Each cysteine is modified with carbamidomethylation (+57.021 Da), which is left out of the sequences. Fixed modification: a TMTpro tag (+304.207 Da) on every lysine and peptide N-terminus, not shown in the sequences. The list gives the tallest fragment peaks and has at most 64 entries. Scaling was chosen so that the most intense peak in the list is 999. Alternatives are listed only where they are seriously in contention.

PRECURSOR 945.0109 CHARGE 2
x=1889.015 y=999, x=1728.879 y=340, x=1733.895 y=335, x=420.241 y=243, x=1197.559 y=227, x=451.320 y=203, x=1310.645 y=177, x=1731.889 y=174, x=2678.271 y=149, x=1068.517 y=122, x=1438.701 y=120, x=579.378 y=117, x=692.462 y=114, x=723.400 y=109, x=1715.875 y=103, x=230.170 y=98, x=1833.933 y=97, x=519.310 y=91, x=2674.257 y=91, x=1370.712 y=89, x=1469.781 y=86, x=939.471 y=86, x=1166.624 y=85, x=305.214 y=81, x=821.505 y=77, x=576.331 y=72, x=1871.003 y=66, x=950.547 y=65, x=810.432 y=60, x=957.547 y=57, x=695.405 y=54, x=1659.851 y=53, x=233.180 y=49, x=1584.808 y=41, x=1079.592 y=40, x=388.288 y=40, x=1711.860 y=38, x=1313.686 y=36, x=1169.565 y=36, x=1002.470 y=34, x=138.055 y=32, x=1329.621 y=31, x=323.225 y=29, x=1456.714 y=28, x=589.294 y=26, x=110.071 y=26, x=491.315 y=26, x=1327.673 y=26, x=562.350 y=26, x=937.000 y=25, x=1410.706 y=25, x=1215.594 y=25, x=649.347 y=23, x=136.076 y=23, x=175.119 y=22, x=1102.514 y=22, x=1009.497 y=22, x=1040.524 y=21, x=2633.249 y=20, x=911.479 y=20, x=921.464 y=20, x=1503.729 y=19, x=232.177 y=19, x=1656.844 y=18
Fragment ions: 451.32 = y(1); 579.38 = y(2); 692.46 = y(3); 821.51 = y(4); 950.55 = y(5); 1079.59 = y(6); 1166.62 = y(7); 1313.69 = y(8); 1370.71 = y(9); 1469.78 = y(10); 420.24 = b(1); 519.31 = b(2); 576.33 = b(3); 723.40 = b(4); 810.43 = b(5); 939.47 = b(6); 1068.52 = b(7); 1197.56 = b(8); 1310.65 = b(9); 1438.70 = b(10); 562.35 = y(2)-NH3; 921.46 = b(6)-H2O; 491.32 = a(2); 695.41 = a(4); 911.48 = a(6); 1040.52 = a(7); 1169.57 = a(8); 1410.71 = a(10); 1889.02 = prec; 305.21 = intact tag
Match: DVGFSEEELQK
Confidence: 99%
Modified residues: only the fixed ones | Calculated monoisotopic mass: 1888.0075 Da | Mass error: -0.1 ppm | Bonds covered: 10 of 10 | Residues whose order the peaks leave open: none

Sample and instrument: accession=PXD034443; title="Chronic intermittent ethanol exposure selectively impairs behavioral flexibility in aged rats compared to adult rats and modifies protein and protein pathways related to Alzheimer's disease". The sample was taken from Rattus norvegicus. Sample details: material: hippocampus; time: young adult (8 weeks old at start); tmt mix: ethanol gavage and water gavage rats; fraction: 15. Digest: trypsin. Measured on Q Exactive HF.